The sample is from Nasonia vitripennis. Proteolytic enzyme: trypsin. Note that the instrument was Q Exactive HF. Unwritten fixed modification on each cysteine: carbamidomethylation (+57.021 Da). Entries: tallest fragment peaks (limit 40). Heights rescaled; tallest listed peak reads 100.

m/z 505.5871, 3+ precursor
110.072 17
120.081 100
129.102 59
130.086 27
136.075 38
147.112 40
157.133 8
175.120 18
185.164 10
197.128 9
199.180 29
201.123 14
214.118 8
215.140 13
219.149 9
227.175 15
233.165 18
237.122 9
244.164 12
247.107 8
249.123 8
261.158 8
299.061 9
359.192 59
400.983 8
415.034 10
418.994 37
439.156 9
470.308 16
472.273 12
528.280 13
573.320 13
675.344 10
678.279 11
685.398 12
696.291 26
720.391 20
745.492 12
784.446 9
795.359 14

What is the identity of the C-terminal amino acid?
K (lysine).

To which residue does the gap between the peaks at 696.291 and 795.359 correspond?
The residue mass of valine (V) is 99.068, which matches the gap of 99.068.

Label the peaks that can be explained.
147.112 [y1], 359.192 [y3], 472.273 [y4], 573.320 [y5], 720.391 [y6], 439.156 [b4], 696.291 [b7], 795.359 [b8], 129.102 [y1-H2O], 130.086 [y1-NH3], 678.279 [b7-H2O], 197.128 [internal-TI-H2O], 201.123 [internal-VT], 215.140 [internal-TI], 249.123 [internal-FT], 110.072 [imm H], 120.081 [imm F]

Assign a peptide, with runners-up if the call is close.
{"DGHEVTGVFTIPDK": 0.99}

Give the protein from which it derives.
10-formyltetrahydrofolate dehydrogenase (100119020, A0A7M7G7T3), residues 25 to 38.